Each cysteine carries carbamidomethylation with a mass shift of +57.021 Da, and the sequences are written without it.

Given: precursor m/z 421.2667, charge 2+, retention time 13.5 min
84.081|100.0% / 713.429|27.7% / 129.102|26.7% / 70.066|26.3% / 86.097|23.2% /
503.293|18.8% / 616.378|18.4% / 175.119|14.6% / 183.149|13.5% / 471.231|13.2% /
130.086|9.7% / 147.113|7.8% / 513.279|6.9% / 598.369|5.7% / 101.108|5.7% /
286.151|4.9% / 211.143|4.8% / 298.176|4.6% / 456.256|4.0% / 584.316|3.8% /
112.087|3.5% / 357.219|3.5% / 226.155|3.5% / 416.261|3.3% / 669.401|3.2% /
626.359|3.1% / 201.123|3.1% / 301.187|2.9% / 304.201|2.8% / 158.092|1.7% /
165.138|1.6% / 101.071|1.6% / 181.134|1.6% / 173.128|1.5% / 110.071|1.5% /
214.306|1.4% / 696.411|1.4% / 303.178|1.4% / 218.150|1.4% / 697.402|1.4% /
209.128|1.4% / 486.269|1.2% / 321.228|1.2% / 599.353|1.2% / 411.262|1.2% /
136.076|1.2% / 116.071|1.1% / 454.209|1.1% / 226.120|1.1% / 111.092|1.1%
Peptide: KPLSLQR
Chance of being right: 99%
Mods: none
Formula: C37H68N12O10
Error: +0.8 ppm
Share of listed intensity explained: 75%
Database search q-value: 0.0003
Peak assignments:
70.066,imm. P
84.081,imm. K-NH3
86.097,imm. L/I
101.071,imm. Q
101.108,a1
112.087,imm. R-NH3
158.092,y1-NH3
173.128,int. LS-CO
175.119,y1
183.149,int. PL-CO
201.123,int. LS
209.128,b2-NH3
211.143,int. PL
226.155,b2
286.151,y2-NH3
298.176,int. PLS
303.178,y2
321.228,b3-H2O
357.219,y6^2
411.262,int. PLSL
416.261,y3
486.269,y4-NH3
503.293,y4
598.369,y5-H2O
599.353,y5-NH3
616.378,y5
713.429,y6

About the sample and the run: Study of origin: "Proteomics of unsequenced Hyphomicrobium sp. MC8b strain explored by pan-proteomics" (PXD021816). The sample was prepared from Hyphomicrobium sp. MC8b. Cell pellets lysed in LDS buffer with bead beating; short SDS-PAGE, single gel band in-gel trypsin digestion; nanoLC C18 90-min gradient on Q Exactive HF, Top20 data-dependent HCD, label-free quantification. The sample: strain: MC8b; material: cells; medium: mineral minimal medium; time: exponential phase; genome: PRJEB40967. Proteolysis: trypsin. Measured on Q Exactive HF.